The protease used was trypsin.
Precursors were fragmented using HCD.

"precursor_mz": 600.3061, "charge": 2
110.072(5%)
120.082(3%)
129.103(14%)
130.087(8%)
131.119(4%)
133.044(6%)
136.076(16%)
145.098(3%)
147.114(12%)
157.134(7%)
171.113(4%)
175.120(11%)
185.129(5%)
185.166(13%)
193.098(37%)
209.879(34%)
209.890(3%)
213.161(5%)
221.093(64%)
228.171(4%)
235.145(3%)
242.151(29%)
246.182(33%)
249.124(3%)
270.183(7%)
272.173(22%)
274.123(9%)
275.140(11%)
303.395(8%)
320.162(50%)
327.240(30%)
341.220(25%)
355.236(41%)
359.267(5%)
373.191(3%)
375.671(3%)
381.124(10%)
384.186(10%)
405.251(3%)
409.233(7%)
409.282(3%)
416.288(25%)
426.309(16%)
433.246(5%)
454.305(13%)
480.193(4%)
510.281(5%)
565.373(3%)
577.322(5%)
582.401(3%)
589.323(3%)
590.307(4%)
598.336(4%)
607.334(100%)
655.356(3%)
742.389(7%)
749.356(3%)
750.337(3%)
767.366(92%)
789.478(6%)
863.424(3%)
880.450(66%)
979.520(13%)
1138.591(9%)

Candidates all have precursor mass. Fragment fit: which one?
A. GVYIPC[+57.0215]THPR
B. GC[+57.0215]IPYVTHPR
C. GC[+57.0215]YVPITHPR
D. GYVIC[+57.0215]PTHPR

D. Looking at matched b and y ions, we get 9 for A, 4 for B, 6 for C and 12 for D.

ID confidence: very strong, 99%
Fragment assignments: 607.334 y5 | 767.366 y6 | 880.450 y7 | 221.093 b2 | 320.162 b3 | 193.098 a2 | 272.173 y2 | 136.076 Y immonium | 979.520 y8 | 185.166 int(VI-CO) | 175.120 y1 | 384.186 y6++ | 274.123 int(IC[+57.0215]) | 409.233 y3 | 133.044 C(cam) immonium | 213.161 int(VI) | 510.281 y4 | 110.072 H immonium | 433.246 b4 | 590.307 y5-NH3 | 405.251 a4 | 750.337 y6-NH3 | 749.356 y6-H2O | 373.191 int(VIC[+57.0215]) | 863.424 y7-NH3 | 375.671 y6-NH3++ | 589.323 y5-H2O